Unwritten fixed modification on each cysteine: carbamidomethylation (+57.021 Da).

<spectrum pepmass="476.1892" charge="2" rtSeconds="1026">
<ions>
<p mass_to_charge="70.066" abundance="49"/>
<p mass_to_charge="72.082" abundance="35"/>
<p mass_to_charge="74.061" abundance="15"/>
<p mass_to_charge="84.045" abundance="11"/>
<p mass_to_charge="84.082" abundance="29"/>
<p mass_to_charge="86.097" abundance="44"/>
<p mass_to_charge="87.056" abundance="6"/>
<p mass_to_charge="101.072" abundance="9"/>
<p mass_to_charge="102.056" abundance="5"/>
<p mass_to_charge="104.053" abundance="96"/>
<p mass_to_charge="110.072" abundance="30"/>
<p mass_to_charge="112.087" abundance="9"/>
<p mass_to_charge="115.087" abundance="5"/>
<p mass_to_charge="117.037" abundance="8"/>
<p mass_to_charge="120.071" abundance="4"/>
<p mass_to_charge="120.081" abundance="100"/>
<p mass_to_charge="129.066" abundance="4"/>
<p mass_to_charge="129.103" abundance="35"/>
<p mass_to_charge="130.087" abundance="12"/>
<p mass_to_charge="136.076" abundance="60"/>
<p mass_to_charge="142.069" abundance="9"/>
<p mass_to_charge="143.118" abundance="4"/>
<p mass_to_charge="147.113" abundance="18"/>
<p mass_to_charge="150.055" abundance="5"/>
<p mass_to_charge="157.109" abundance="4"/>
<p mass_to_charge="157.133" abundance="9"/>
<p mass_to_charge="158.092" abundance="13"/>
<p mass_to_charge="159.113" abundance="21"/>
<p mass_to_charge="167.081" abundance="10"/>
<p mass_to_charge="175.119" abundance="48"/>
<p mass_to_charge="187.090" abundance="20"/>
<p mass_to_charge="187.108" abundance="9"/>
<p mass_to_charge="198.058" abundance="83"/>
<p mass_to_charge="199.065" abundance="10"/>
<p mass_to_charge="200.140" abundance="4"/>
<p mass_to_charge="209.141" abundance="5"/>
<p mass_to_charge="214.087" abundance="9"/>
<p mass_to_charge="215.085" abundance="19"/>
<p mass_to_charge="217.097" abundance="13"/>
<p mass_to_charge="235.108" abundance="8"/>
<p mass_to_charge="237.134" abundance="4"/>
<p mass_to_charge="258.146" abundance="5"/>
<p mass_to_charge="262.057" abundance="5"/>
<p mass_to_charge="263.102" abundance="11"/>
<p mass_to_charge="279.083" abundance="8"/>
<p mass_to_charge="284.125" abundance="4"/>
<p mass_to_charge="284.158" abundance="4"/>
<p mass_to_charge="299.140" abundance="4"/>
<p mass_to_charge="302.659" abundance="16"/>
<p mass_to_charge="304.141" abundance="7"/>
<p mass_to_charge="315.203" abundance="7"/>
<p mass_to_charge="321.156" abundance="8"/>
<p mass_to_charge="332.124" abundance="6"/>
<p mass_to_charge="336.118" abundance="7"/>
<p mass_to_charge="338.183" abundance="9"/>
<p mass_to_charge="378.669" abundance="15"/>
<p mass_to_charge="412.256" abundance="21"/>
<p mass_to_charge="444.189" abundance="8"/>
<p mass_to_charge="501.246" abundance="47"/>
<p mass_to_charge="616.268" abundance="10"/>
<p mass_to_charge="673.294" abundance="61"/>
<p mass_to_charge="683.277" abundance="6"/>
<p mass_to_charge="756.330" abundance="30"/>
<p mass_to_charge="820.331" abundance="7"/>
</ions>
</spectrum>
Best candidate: MM[+15.9949]GDYYR
Certainty: 0.95
Alternatives: n/a
Modifications: oxidation on M2
Molecular formula: C40H58N10O13S2
Theoretical neutral mass: 950.3626 Da
Explained intensity: 37%
Bond coverage: 6 of 6
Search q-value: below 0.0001
Precursor neutral mass: 950.364 Da
Marked peaks: immonium M at 104.053, immonium R-NH3 at 112.087, immonium Y at 136.076, y1-H2O at 157.109, y1-NH3 at 158.092, y1 at 175.119, b2-CH4SO at 215.085, b2 at 279.083, y2-NH3 at 321.156, int(GDY) at 336.118, y2 at 338.183, parent-CH4SO++ at 444.189, y3 at 501.246, y4 at 616.268, y5 at 673.294, y6-CH4SO at 756.330, y6 at 820.331

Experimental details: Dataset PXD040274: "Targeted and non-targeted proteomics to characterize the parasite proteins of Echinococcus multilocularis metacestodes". Species: Echinococcus multilocularis. The sample: material: metacestode vesicle tissue; method: nanoLC C18, Q Exactive, data-dependent label-free. Protease used: trypsin. Fragmentation was carried out by HCD.